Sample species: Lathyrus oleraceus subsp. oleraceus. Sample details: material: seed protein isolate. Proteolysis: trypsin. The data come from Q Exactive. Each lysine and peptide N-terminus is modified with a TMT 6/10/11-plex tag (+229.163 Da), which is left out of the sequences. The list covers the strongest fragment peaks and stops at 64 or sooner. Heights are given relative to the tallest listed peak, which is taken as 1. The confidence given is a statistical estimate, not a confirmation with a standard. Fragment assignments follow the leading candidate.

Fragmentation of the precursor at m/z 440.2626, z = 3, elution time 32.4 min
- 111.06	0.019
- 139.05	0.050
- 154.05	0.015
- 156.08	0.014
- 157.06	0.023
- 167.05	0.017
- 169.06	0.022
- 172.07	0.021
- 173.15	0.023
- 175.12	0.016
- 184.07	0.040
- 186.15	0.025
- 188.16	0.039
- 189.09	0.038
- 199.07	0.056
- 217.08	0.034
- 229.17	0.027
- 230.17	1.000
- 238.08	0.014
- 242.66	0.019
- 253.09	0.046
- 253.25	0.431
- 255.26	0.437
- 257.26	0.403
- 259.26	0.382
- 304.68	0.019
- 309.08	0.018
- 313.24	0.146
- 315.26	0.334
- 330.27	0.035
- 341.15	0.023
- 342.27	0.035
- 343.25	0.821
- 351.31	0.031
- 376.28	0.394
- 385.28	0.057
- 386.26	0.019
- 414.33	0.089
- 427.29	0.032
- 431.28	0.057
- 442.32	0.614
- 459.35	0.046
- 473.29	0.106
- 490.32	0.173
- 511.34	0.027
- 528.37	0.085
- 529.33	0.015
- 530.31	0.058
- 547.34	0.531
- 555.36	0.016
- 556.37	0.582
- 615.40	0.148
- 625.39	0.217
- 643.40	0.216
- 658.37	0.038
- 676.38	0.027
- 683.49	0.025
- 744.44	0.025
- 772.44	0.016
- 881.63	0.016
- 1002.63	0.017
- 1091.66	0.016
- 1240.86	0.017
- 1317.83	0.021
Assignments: [(376.28, "y1"), (490.32, "y2"), (547.34, "y3"), (676.38, "y4"), (343.25, "b1"), (442.32, "b2"), (556.37, "b3"), (643.40, "b4"), (772.44, "b5"), (473.29, "y2-NH3"), (529.33, "y3-H2O"), (530.31, "y3-NH3"), (658.37, "y4-H2O"), (625.39, "b4-H2O"), (315.26, "a1"), (414.33, "a2"), (528.37, "a3"), (615.40, "a4"), (744.44, "a5"), (172.07, "int. GN"), (189.09, "int. SE-CO"), (199.07, "int. SE-H2O"), (217.08, "int. SE"), (230.17, "whole tag")]
Best match: IVNSEGNK, probability 99%
Modifications: only the fixed ones; Mass error: +0.1 ppm; Intensity explained: 67%; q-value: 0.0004; Neutral mass: 1317.766 Da